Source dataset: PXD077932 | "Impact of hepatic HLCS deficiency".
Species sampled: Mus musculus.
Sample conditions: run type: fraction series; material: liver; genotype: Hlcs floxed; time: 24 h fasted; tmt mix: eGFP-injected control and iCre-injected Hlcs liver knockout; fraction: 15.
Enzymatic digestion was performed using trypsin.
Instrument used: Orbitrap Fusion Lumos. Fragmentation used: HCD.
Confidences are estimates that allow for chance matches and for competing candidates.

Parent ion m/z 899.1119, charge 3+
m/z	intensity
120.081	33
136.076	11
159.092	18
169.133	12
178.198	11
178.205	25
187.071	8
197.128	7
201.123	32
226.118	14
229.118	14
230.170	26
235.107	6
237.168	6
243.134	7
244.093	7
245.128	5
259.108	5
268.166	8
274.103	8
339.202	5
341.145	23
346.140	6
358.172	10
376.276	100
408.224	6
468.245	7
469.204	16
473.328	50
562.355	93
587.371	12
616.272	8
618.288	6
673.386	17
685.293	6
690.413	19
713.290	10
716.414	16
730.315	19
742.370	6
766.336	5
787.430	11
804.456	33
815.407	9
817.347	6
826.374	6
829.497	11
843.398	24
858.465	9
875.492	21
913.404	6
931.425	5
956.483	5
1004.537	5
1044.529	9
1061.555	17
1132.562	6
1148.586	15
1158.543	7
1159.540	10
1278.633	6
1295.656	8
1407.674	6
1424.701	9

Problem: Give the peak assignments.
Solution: 120.081 (immonium F) | 159.092 (immonium W) | 187.071 (GE internal) | 201.123 (a2) | 226.118 (PQ internal) | 229.118 (b2) | 230.170 (whole tag) | 235.107 (FS internal) | 243.134 (IE internal) | 244.093 (QD internal) | 274.103 (SGE internal) | 341.145 (PQD internal) | 376.276 (y1) | 469.204 (PQDQ internal) | 562.355 (y2) | 616.272 (PQDQF internal) | 673.386 (y3-NH3) | 690.413 (y3) | 730.315 (PQDQFN internal) | 766.336 (b7-H2O) | 787.430 (y4-NH3) | 804.456 (y4) | 858.465 (y5-NH3) | 875.492 (y5) | 913.404 (b8-H2O) | 1004.537 (y6) | 1044.529 (y7-NH3) | 1061.555 (y7) | 1148.586 (y8) | 1158.543 (b10) | 1159.540 (b10 isotope) | 1278.633 (y9-NH3) | 1295.656 (y9) | 1407.674 (y10-NH3) | 1424.701 (y10)

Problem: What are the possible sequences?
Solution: DLSPQDQFNLIEFSGEANQWK(+229.16) (99%)

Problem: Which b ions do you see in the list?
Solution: b2 and b10.

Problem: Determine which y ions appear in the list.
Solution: y1, y2, y3, y4, y5, y6, y7, y8, y9 and y10.

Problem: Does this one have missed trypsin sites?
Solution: No, none.